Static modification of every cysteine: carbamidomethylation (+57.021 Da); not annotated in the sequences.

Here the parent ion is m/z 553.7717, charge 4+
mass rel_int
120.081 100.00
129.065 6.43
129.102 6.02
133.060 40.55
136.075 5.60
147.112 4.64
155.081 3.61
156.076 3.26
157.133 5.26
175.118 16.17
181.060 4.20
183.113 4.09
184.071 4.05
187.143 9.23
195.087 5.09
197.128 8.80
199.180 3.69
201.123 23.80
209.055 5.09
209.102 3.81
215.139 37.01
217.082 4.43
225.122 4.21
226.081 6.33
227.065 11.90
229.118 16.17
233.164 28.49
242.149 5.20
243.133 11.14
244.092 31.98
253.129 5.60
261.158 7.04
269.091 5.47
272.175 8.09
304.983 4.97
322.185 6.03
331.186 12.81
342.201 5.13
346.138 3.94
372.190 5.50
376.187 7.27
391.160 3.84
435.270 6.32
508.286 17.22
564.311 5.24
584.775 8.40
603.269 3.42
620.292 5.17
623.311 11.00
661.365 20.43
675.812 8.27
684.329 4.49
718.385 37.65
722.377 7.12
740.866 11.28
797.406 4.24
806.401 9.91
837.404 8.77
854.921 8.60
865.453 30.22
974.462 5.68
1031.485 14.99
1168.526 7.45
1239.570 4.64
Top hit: DQFLDILQAHGHDVN(+0.98)SFVR
Match confidence: 99%
Elemental formula: C98H146N28O31 | Calculated monoisotopic mass: 2211.0709 Da | Share of listed intensity explained: 54% | Bond coverage: 15 of 18 | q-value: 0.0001 | Organism: Mus musculus
Fragment assignments: 120.081 (imm(F)), 175.118 (y1), 195.087 (internal HG), 201.123 (internal LD-CO), 209.102 (internal AH), 226.081 (b2-H2O), 227.065 (b2-NH3), 229.118 (internal LD), 233.164 (internal FL-CO), 242.149 (internal LQ), 244.092 (b2), 261.158 (internal FL), 342.201 (internal LDI), 376.187 (internal FLD), 391.160 (b3), 508.286 (y4), 584.775 (y10(2+)), 620.292 (y11(2+)), 623.311 (y5), 675.812 (y12-NH3(2+)), 684.329 (y12(2+)), 722.377 (y6), 740.866 (y13(2+)), 797.406 (y14(2+)), 837.404 (y7), 854.921 (y15(2+)), 974.462 (y8), 1031.485 (y9), 1168.526 (y10), 1239.570 (y11)

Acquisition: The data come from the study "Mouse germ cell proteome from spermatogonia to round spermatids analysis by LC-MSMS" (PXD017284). Source organism: Mus musculus. Experimental condition: material: male germ cells; fraction: fraction 2. The peptides result from digestion with trypsin. Run on Q Exactive HF, fragmented with HCD.